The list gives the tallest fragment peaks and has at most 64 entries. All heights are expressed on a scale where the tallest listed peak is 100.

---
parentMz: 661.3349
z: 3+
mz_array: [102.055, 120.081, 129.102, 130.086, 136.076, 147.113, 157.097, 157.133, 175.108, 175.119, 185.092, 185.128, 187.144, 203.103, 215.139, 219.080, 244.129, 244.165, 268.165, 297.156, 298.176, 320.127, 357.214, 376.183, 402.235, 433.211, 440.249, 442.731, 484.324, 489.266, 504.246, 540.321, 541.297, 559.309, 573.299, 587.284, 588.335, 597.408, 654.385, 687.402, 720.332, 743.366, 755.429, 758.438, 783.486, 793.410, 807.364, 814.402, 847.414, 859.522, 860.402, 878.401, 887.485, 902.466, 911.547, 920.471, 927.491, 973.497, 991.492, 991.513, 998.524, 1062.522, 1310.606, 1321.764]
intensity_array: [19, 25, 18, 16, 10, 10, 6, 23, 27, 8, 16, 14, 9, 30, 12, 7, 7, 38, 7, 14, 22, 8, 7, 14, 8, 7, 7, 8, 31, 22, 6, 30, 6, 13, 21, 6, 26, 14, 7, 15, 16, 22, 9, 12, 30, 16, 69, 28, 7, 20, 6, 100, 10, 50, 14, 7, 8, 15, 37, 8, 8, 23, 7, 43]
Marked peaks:
| m/z | ion |
|---|---|
| 129.10 | y1-H2O |
| 130.09 | y1-NH3 |
| 147.11 | y1 |
| 157.13 | AL-CO internal |
| 175.11 | a2 |
| 185.09 | b2-H2O |
| 185.13 | AL internal |
| 187.14 | TL-CO internal |
| 203.10 | b2 |
| 215.14 | TL internal |
| 219.08 | M[Oxidation]A internal |
| 244.13 | TAA internal |
| 244.17 | y2 |
| 298.18 | b3-H2O |
| 320.13 | TM[Oxidation]A internal |
| 357.21 | LTAA internal |
| 402.24 | y4 |
| 433.21 | ALTM[Oxidation] internal |
| 541.30 | b6-H2O |
| 559.31 | b6 |
| 573.30 | y6 |
| 654.39 | b7-H2O |
| 720.33 | y7 |
| 743.37 | y8-CH4SO |
| 755.43 | b8-H2O |
| 807.36 | y8 |
| 814.40 | y9-CH4SO |
| 878.40 | y9 |
| 902.47 | b9-H2O |
| 920.47 | b9 |
| 927.49 | y10-CH4SO |
| 973.50 | b10-H2O |
| 991.49 | y10 |
| 991.51 | b10 |
| 998.52 | y11-CH4SO |
| 1062.52 | y11 |
| 1310.61 | y13 |
Proposed peptide: TTLTAALTM[Oxidation]ALASM[Oxidation]GNSAPK
Certainty: high
Mods: oxidation on M9 and oxidation on M14
Monoisotopic mass: 1980.9860 Da
Error: -1.6 ppm
Bonds covered: 12 of 19
Measured neutral mass: 1980.983 Da

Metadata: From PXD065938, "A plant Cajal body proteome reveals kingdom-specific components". Derived from Nicotiana benthamiana. Recorded for this sample: material: leaf nuclear fractions and isolated Cajal bodies; extract: fluorescence-activated sorted nuclei and particles, crosslink reversed; method: label-free, Orbitrap Exploris 480, top20 HCD; pooled peak list. Protein cleavage by trypsin. Processing: isotope clusters collapsed and converted to charge 1; other peaks left as measured.